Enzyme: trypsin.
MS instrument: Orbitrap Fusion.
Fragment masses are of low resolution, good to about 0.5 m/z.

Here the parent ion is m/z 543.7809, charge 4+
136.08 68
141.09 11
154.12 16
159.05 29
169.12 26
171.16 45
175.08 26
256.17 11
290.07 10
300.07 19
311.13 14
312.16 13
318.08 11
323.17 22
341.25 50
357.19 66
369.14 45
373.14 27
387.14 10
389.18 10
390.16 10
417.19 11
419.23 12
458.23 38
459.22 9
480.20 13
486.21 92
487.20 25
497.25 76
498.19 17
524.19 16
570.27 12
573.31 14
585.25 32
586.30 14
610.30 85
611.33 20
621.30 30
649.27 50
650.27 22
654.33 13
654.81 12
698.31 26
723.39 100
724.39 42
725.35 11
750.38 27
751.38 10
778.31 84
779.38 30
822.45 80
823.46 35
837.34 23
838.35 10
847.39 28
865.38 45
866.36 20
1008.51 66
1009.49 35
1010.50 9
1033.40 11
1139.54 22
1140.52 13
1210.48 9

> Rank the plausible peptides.
1) SREIYESPAMWVLIQGHR (99%)

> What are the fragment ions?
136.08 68 immonium Y
141.09 11 ?
154.12 16 ?
159.05 29 immonium W
169.12 26 ?
171.16 45 ?
175.08 26 y1
256.17 11 ?
290.07 10 ?
300.07 19 ?
311.13 14 ?
312.16 13 y2
318.08 11 ?
323.17 22 ?
341.25 50 ?
357.19 66 ?
369.14 45 y3
373.14 27 b3
387.14 10 ?
389.18 10 ?
390.16 10 ?
417.19 11 ?
419.23 12 ?
458.23 38 a4
459.22 9 ?
480.20 13 y4-NH3
486.21 92 b4
487.20 25 b4 13C
497.25 76 y4
498.19 17 y4 13C
524.19 16 ?
570.27 12 y9²⁺
573.31 14 ?
585.25 32 ?
586.30 14 ?
610.30 85 y5
611.33 20 y5 13C
621.30 30 a5
649.27 50 b5
650.27 22 b5 13C
654.33 13 y11²⁺
654.81 12 ?
698.31 26 y12²⁺
723.39 100 y6
724.39 42 y6 13C
725.35 11 ?
750.38 27 a6
751.38 10 ?
778.31 84 b6
779.38 30 b6 13C
822.45 80 y7
823.46 35 y7 13C
837.34 23 a7
838.35 10 ?
847.39 28 b7-H2O
865.38 45 b7
866.36 20 b7 13C
1008.51 66 y8
1009.49 35 y8 13C
1010.50 9 ?
1033.40 11 b9
1139.54 22 y9
1140.52 13 y9 13C
1210.48 9 y10

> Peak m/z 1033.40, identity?
The ion observed at m/z 1033.40 is b9. It represents the first 9 residues (SREIYESPA), charge 1+.

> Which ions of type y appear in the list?
y1, y2, y3, y4, y5, y6, y7, y8, y9, y10, y11 and y12.

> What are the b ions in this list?
b3, b4, b5, b6, b7 and b9.